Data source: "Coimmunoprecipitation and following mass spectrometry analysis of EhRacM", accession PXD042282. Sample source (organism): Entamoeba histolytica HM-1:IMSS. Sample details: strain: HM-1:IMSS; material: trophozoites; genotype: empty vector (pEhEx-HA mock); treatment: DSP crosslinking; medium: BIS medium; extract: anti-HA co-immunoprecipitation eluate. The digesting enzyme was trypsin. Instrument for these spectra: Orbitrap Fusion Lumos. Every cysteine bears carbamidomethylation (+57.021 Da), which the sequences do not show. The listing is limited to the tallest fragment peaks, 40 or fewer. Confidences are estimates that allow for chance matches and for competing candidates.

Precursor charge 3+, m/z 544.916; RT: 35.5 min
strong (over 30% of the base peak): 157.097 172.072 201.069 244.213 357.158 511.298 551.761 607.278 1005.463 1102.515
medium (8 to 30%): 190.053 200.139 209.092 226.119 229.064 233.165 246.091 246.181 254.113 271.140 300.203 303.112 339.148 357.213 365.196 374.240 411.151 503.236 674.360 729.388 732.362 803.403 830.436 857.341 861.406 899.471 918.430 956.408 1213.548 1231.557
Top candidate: MNGVEPSDEYHQVK
Match probability: 99%
Other possibilities: none close
PTMs: none
Elemental formula: C69H105N19O25S
Bond coverage: 11 of 13
Precursor neutral mass: 1631.726 Da
Order not fixed by the main ion series: M1-N2, V13-K14
Fragment assignments: 157.097 (internal GV); 172.072 (internal NG); 229.064 (b2-NH3); 246.091 (b2); 246.181 (y2); 271.140 (internal NGV); 303.112 (b3); 357.213 (y3-NH3); 374.240 (y3); 503.236 (y8++); 511.298 (y4); 551.761 (y9++); 607.278 (y10-H2O++); 674.360 (y5); 803.403 (y6); 918.430 (y7); 1005.463 (y8); 1102.515 (y9); 1213.548 (y10-H2O); 1231.557 (y10)